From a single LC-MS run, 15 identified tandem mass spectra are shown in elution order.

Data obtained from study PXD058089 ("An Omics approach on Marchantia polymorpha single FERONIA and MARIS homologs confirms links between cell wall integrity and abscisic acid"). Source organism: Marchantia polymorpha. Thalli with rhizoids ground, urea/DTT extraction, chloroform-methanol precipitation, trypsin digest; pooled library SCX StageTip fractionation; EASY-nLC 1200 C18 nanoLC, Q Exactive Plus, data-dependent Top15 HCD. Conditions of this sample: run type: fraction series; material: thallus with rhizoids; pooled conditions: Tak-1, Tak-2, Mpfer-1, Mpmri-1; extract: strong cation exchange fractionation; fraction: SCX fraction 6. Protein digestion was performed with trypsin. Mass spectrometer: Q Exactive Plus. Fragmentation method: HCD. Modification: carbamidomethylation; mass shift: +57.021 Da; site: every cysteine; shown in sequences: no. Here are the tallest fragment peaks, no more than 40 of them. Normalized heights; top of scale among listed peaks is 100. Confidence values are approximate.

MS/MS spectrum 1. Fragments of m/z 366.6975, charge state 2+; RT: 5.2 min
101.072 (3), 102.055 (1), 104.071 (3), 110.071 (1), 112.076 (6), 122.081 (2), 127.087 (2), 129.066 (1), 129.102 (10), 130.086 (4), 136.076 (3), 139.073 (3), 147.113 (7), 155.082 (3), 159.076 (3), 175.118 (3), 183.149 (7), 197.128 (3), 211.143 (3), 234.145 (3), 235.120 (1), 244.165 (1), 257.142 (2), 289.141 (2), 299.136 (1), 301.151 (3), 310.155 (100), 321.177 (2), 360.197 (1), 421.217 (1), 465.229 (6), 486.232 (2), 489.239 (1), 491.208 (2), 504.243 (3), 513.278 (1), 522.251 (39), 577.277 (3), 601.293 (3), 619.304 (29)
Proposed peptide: LPGGSSSK
Confidence in the match: confident, 99%
Lower-ranked matches: none close
Fragment assignments:
  310.155 y7^2
  522.251 y6
  619.304 y7
  129.102 y1-18
  183.149 a2
  147.113 y1
  465.229 y5
  130.086 y1-17
  234.145 y2
  155.082 internal PG
  301.151 y7-18^2
  211.143 b2
  601.293 y7-18
  504.243 y6-18
  321.177 y3
  127.087 internal PG-28
  299.136 internal PGGS

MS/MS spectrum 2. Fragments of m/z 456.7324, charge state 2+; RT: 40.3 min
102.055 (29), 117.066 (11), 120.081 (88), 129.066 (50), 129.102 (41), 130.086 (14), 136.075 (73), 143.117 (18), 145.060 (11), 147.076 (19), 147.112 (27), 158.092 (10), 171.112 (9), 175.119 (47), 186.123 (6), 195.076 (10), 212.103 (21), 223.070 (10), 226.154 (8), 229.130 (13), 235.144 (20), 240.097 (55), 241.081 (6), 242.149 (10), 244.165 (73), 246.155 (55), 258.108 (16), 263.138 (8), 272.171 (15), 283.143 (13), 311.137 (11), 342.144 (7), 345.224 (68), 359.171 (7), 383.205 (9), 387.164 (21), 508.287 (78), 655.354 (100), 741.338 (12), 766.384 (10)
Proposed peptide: EQFYVAR
Confidence in the match: confident, 99%
Lower-ranked matches: none close
Fragment assignments:
  655.354 y5
  120.081 imm. F
  508.287 y4
  136.075 imm. Y
  345.224 y3
  246.155 y2
  240.097 b2-18
  175.119 y1
  102.055 a1
  387.164 b3-18
  235.144 internal YV-28
  143.117 internal VA-28
  258.108 b2
  229.130 y2-17
  283.143 internal FY-28
  311.137 internal FY
  158.092 y1-17
  766.384 y6-17
  171.112 internal VA
  263.138 internal YV
  241.081 b2-17

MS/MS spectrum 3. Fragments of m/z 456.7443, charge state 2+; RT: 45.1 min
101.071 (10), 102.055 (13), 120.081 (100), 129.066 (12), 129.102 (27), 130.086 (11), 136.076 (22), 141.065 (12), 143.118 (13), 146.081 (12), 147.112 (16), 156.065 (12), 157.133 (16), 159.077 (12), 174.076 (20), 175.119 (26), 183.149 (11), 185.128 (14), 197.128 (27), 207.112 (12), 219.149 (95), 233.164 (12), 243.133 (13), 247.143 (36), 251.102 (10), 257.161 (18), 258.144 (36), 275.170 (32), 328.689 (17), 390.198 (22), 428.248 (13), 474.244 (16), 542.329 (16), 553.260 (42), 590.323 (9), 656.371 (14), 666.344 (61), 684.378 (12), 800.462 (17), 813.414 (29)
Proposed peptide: VFIYDQK
Confidence in the match: confident, 99%
Lower-ranked matches: none close
Fragment assignments:
  120.081 imm. F
  219.149 a2
  666.344 y5
  553.260 y4
  247.143 b2
  258.144 y2-17
  275.170 y2
  813.414 y6
  129.102 y1-18
  136.076 imm. Y
  390.198 y3
  257.161 y2-18
  147.112 y1
  130.086 y1-17
  101.071 imm. Q

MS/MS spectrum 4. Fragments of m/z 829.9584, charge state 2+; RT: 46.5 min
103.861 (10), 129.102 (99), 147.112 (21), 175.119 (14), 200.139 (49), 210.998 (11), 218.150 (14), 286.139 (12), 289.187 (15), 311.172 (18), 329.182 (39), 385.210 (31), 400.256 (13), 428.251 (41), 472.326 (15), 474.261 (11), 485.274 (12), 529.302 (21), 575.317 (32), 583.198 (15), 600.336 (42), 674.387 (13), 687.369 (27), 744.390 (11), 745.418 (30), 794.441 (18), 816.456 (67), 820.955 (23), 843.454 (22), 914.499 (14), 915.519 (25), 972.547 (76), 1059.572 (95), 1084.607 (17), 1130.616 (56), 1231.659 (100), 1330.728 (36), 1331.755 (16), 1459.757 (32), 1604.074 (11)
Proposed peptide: AKEVTASGVAAVTNAAAK
Confidence in the match: confident, 99%
Lower-ranked matches: none close
Fragment assignments:
  1231.659 y14
  129.102 y1-18
  1059.572 y12
  972.547 y11
  816.456 y9
  1130.616 y13
  200.139 b2
  600.336 b6
  428.251 b4
  329.182 b3
  1330.728 y15
  575.317 y6
  1459.757 y16
  745.418 y8
  687.369 b7
  915.519 y10
  820.955 p-18^2
  843.454 b9
  529.302 b5
  147.112 y1
  794.441 y17^2
  311.172 b3-18
  1084.607 b12
  289.187 y3
  218.150 y2
  914.499 b10
  400.256 a4
  674.387 y7
  474.261 y5
  744.390 b8

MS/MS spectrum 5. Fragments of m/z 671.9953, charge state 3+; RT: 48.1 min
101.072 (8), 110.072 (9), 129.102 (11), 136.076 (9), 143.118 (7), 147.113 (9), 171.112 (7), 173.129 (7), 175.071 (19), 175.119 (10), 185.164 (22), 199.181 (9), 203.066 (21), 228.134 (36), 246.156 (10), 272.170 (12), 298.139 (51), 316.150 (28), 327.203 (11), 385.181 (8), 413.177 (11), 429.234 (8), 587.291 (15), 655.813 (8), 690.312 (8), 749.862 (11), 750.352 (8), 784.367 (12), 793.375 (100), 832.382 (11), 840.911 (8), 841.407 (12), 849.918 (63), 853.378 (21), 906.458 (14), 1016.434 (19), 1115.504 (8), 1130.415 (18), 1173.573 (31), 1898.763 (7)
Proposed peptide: DSLLSSTHPGDDDKALSQK
Confidence in the match: probable, 90%
Lower-ranked matches: none close
Fragment assignments:
  793.375 y15^2
  849.918 y16^2
  298.139 b3-18
  1173.573 y11
  316.150 b3
  203.066 b2
  175.071 a2
  587.291 y11^2
  906.458 y17^2
  841.407 b8
  784.367 y15-18^2
  129.102 y1-18
  749.862 y14^2
  413.177 internal SSTH
  110.072 imm. H
  147.113 y1
  840.911 y16-18^2
  429.234 b4
  655.813 y12^2
  101.072 imm. Q

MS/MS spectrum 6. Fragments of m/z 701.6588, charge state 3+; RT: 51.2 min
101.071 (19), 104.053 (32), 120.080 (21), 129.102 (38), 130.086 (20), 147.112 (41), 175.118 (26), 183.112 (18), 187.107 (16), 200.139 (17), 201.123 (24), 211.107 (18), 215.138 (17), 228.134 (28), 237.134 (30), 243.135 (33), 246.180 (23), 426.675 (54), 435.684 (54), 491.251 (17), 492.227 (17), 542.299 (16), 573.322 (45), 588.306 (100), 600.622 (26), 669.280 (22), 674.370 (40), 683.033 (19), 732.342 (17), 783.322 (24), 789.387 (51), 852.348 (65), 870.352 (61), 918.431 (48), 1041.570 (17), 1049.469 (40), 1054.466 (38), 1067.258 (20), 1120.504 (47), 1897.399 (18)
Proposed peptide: HVSESENSLAMEDTPTEVK
Confidence in the match: confident, 99%
Lower-ranked matches: none close
Fragment assignments:
  852.348 b8-18
  870.352 b8
  426.675 b8-18^2
  435.684 b8^2
  789.387 y7
  918.431 y8
  1120.504 y10
  573.322 y5
  147.112 y1
  1049.469 y9
  674.370 y6
  129.102 y1-18
  1054.466 b10
  104.053 imm. M
  237.134 b2
  783.322 b7
  201.123 internal SL
  246.180 y2
  669.280 b6
  130.086 y1-17
  183.112 internal SL-18
  492.227 b9^2
  187.107 internal VS

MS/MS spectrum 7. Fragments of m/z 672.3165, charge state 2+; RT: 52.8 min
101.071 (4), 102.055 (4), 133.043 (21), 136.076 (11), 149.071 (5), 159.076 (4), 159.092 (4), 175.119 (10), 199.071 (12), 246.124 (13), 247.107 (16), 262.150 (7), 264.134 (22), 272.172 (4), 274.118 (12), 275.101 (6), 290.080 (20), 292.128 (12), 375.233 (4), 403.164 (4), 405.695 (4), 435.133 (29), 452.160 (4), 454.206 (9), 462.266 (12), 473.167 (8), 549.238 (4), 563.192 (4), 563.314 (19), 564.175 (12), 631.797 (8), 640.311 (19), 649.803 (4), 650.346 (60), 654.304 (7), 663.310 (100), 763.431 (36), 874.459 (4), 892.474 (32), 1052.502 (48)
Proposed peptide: QYCELSTSLSR
Confidence in the match: confident, 99%
Lower-ranked matches: none close
Fragment assignments:
  663.310 p-18^2
  650.346 y6
  1052.502 y9
  763.431 y7
  892.474 y8
  435.133 b3-17
  264.134 a2
  133.043 imm. C(cam)
  290.080 internal CE
  563.314 y5
  564.175 b4-17
  274.118 b2-18
  462.266 y4
  292.128 b2
  136.076 imm. Y
  175.119 y1
  262.150 y2
  275.101 b2-17
  563.192 b4-18
  101.071 a1
  874.459 y8-18
  403.164 internal CEL
  375.233 y3
  452.160 b3
  102.055 imm. E

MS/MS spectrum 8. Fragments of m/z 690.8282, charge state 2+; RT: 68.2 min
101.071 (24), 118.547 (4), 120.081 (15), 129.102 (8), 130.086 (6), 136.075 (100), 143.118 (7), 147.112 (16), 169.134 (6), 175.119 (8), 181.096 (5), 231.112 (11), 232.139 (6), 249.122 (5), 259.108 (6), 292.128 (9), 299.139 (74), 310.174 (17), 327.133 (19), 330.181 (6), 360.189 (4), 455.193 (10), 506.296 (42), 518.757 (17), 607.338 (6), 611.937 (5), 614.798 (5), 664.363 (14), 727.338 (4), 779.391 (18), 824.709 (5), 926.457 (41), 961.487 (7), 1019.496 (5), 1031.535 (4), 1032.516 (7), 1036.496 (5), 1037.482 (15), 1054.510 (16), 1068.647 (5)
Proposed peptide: YYQFDGTPVYK
Confidence in the match: confident, 99%
Lower-ranked matches: none close
Fragment assignments:
  136.075 imm. Y
  299.139 a2
  506.296 y4
  926.457 y8
  101.071 imm. Q
  327.133 b2
  779.391 y7
  518.757 y9-18^2
  310.174 y2
  1054.510 y9
  147.112 y1
  120.081 imm. F
  1037.482 y9-17
  664.363 y6
  455.193 b3
  292.128 internal YQ
  129.102 y1-18
  130.086 y1-17
  607.338 y5
  1036.496 y9-18
  360.189 internal PVY

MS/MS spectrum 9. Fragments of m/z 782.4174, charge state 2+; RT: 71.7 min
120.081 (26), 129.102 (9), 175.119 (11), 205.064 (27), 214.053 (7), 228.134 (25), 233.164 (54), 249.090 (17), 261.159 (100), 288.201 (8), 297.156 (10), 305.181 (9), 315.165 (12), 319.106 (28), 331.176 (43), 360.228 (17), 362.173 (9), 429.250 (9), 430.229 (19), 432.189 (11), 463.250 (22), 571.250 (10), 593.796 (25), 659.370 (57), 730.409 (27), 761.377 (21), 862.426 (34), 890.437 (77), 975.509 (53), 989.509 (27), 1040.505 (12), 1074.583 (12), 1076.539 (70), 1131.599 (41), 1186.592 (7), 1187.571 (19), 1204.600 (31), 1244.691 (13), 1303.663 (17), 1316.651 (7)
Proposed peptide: FLVQSVCAPVGTSAK
Confidence in the match: confident, 99%
Lower-ranked matches: none close
Fragment assignments:
  261.159 b2
  890.437 y9
  1076.539 y11
  659.370 y7
  233.164 a2
  1204.600 y12
  989.509 y10
  730.409 y8
  120.081 imm. F
  228.134 internal VQ
  593.796 y12-18^2
  463.250 y5
  1187.571 y12-17
  360.228 b3
  1303.663 y13
  315.165 internal VQS
  297.156 internal VQS-18
  305.181 y3
  129.102 y1-18
  1186.592 y12-18

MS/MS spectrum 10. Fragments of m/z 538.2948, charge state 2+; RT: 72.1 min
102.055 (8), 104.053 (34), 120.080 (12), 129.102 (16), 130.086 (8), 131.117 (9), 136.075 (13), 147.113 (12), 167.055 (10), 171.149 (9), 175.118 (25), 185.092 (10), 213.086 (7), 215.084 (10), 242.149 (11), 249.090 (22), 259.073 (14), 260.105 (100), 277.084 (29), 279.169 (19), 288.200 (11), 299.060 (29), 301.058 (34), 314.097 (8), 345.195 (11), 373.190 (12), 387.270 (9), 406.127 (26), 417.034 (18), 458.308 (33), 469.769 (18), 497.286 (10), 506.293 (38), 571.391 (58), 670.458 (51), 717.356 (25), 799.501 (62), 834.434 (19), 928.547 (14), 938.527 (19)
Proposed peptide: M(ox)EEVLAVLR
Confidence in the match: confident, 99%
Lower-ranked matches: none close
Fragment assignments:
  799.501 y7
  571.391 y5
  670.458 y6
  506.293 p-64^2
  104.053 imm. M
  458.308 y4
  277.084 b2
  406.127 b3
  175.118 y1
  249.090 a2
  259.073 b2-18
  928.547 y8
  288.200 y2
  387.270 y3
  102.055 imm. E
  213.086 b2-64

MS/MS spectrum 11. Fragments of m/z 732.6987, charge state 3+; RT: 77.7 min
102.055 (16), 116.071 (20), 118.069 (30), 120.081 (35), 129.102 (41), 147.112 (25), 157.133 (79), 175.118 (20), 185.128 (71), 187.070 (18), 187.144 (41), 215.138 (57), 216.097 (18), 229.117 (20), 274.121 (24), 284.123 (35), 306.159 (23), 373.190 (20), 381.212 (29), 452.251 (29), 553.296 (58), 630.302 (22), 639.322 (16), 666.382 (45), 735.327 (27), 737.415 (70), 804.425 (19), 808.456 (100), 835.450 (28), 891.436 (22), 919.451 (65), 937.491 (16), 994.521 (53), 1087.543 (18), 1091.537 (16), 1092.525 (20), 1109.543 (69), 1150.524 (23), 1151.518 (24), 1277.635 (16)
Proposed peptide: LASQKFEDPADGEAALTASFK
Confidence in the match: confident, 99%
Lower-ranked matches: none close
Fragment assignments:
  808.456 y8
  157.133 a2
  185.128 b2
  737.415 y7
  1109.543 y11
  919.451 b8
  553.296 y5
  215.138 internal LT
  994.521 y10
  666.382 y6
  129.102 y1-18
  187.144 internal LT-28
  120.081 imm. F
  284.123 internal DPA
  452.251 y4
  381.212 y3
  147.112 y1
  630.302 b12^2
  1092.525 y11-17
  804.425 b7
  216.097 internal SQ
  1087.543 b10
  187.070 internal AD
  639.322 y13^2
  1277.635 y13
  1091.537 y11-18
  102.055 imm. E
  937.491 y9

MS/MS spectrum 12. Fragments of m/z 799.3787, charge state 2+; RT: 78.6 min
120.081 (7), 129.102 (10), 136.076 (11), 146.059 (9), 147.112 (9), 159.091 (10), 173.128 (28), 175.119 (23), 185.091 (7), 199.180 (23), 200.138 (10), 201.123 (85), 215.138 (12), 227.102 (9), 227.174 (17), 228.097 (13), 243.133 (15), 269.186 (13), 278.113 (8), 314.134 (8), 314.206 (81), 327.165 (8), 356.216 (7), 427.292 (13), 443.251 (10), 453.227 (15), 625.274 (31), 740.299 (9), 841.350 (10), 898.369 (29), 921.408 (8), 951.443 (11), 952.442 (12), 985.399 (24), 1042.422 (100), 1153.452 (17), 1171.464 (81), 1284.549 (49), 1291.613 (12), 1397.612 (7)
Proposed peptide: SLIIEGSGTDGDFMR
Confidence in the match: confident, 99%
Lower-ranked matches: none close
Fragment assignments:
  1042.422 y10
  201.123 b2
  1171.464 y11
  314.206 b3
  1284.549 y12
  625.274 y5
  898.369 y8
  173.128 a2
  985.399 y9
  199.180 internal LI-28
  175.119 y1
  1153.452 y11-18
  227.174 internal LI
  453.227 y3
  243.133 internal IE
  427.292 b4
  215.138 internal IE-28
  841.350 y7
  740.299 y6
  120.081 imm. F
  356.216 internal IIE

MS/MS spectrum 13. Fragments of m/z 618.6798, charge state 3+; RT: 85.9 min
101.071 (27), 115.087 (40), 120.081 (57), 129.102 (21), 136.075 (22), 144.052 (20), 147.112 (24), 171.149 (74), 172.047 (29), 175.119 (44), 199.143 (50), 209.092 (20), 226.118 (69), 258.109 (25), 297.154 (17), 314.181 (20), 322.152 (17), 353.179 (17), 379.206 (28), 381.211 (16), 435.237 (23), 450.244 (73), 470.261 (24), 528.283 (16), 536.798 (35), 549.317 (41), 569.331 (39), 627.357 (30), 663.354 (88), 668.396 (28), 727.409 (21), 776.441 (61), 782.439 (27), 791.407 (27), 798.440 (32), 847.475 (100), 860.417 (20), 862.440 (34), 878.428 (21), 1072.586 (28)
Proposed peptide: VVEQLVNPQALNVAGFR
Confidence in the match: confident, 99%
Lower-ranked matches: none close
Fragment assignments:
  847.475 y8
  663.354 y6
  171.149 a2
  450.244 y4
  226.118 internal PQ
  776.441 y7
  120.081 imm. F
  199.143 b2
  175.119 y1
  549.317 y5
  569.331 b5
  536.798 y10^2
  1072.586 y10
  379.206 y3
  668.396 b6
  101.071 imm. Q
  782.439 b7
  258.109 internal EQ
  470.261 internal VEQL
  297.154 internal PQA
  528.283 y10-17^2

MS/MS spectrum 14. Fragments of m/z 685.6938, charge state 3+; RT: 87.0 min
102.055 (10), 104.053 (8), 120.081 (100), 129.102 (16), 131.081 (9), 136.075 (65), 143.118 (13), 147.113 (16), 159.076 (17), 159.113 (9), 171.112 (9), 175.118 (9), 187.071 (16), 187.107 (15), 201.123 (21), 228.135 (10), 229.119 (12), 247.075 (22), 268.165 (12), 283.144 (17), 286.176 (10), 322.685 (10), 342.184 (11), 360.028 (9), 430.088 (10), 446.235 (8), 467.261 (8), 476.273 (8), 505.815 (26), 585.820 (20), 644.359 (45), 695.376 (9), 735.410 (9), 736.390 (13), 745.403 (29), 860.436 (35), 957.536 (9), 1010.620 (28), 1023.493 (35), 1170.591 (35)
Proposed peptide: VSVVQASTIFYDTPATLDK
Confidence in the match: confident, 99%
Lower-ranked matches: none close
Fragment assignments:
  120.081 imm. F
  136.075 imm. Y
  644.359 y6
  860.436 y8
  1170.591 y10
  1023.493 y9
  745.403 y7
  201.123 internal LD-28
  159.076 internal AS
  147.113 y1
  129.102 y1-18
  187.107 b2
  229.119 internal LD
  268.165 b3-18
  286.176 b3
  228.135 internal VQ
  322.685 y6^2
  131.081 internal AS-28
  159.113 a2
  476.273 y4

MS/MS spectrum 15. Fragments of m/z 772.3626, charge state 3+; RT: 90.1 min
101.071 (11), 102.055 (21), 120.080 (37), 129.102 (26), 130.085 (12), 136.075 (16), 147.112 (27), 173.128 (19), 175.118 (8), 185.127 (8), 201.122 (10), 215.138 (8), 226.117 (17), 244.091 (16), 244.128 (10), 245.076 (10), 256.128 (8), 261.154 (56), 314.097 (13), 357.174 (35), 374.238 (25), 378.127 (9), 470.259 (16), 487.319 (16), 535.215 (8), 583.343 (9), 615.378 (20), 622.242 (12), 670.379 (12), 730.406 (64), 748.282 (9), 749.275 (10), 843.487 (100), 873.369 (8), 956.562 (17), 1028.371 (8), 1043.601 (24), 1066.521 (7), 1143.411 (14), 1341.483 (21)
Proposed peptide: ATTM(ox)NSGSFDDESIIDQLINK
Confidence in the match: confident, 99%
Lower-ranked matches: none close
Fragment assignments:
  843.487 y7
  730.406 y6
  261.154 y2
  120.080 imm. F
  357.174 b4-64
  147.112 y1
  129.102 y1-18
  374.238 y3
  1043.601 y9
  1341.483 b13-18
  102.055 imm. E
  615.378 y5
  173.128 internal SI-28
  956.562 y8
  470.259 internal IIDQ
  244.091 internal DQ
  487.319 y4
  1143.411 b11
  130.085 y1-17
  622.242 b6
  101.071 imm. Q
  201.122 internal SI
  245.076 internal DE
  244.128 y2-17
  749.275 b8-17
  378.127 internal FDD
  748.282 b8-18
  535.215 b5
  256.128 b3-18